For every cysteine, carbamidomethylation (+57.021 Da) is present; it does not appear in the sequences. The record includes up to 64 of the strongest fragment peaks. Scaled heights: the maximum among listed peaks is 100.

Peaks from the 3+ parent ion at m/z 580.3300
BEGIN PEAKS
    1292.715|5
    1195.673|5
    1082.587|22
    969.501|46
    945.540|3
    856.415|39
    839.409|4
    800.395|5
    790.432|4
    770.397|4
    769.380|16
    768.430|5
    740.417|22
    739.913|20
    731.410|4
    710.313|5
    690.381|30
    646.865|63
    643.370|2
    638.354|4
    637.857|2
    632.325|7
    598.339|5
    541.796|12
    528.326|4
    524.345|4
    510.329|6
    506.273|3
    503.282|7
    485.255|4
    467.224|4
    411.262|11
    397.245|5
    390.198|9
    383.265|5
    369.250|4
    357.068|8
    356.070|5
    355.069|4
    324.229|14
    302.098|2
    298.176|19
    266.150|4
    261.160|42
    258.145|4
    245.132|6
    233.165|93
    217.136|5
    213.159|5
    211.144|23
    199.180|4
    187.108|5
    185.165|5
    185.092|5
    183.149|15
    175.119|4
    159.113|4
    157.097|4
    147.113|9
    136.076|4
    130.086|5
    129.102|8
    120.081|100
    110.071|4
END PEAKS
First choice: FLVSPLIISHEINQ(deam)K, moderate; else FLVSPLIISHEIN(deam)QK, very weak
Same sequence; the site is what is uncertain.
Species: Homo sapiens
Neutral mass: 1737.968 Da
Peak labels (top candidate): 120.08 (imm(F)), 233.17 (a2), 646.87 (y11++), 969.50 (y8), 261.16 (b2), 856.42 (y7), 690.38 (y12++), 211.14 (int. PL), 1082.59 (y9), 740.42 (y13++ 13C), 739.91 (y13++), 298.18 (int. SPL), 769.38 (y6), 183.15 (int. PL-CO), 324.23 (int. PLI), 541.80 (y9++), 411.26 (int. SPLI), 390.20 (y3), 147.11 (y1), 129.10 (y1-H2O), 632.33 (y5), 503.28 (y4), 397.25 (int. LVSP), 1195.67 (y10), 187.11 (int. VS), 1292.72 (y11), 185.17 (int. LV-CO), 598.34 (y10++), 130.09 (y1-NH3), 185.09 (int. SP), 213.16 (int. LV), 110.07 (imm(H)), 159.11 (int. VS-CO), 467.22 (int. ISHE), 638.35 (y11-NH3++), 524.35 (int. PLIIS), 258.15 (y2-H2O), 485.26 (y8++), 157.10 (int. SP-CO), 637.86 (y11-H2O++)

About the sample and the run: Sample from Homo sapiens. The spectra were recorded with HCD fragmentation.